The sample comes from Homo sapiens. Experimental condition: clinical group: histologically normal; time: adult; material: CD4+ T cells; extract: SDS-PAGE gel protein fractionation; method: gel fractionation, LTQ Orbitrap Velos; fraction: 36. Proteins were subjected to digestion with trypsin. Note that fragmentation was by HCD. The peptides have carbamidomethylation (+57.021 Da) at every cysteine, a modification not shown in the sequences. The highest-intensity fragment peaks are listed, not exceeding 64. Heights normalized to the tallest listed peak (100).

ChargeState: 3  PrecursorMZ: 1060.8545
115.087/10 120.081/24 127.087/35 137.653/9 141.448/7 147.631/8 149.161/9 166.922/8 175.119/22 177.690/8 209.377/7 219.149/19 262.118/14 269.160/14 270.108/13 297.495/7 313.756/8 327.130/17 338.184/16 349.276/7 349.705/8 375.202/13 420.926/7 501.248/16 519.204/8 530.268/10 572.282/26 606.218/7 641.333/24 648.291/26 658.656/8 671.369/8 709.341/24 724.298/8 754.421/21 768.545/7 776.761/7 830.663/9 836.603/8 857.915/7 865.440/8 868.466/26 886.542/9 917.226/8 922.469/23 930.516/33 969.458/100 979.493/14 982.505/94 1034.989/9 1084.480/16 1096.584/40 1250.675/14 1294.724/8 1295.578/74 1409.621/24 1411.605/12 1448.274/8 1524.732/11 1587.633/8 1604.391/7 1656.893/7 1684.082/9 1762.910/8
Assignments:
175.119: y1+
338.184: y2+
501.248: y3+
572.282: y4+
709.341: y5+
969.458: y7+
1084.480: y8+
1295.578: y10+
648.291: y10++
1409.621: y11+
641.333: b5+
754.421: b6+
868.466: b7+
982.505: b8+
127.087: b2-NH3++
262.118: internal FN
269.160: internal PK(+43.01)
327.130: internal PND
375.202: internal NFL
530.268: internal NPK(+43.01)F
120.081: immonium F
Peptide: IRQNEINNPK(+43.01)FNFLNPNDPYHAYYR
Reliability: firm
PTMs: carbamylation on K10 | Formula: C144H206N42O41 | Monoisotopic mass: 3179.5326 Da | Mass error: +2.9 ppm | Source protein: Splicing factor 3A subunit 1 (SF3A1, Q15459) | Organism: Homo sapiens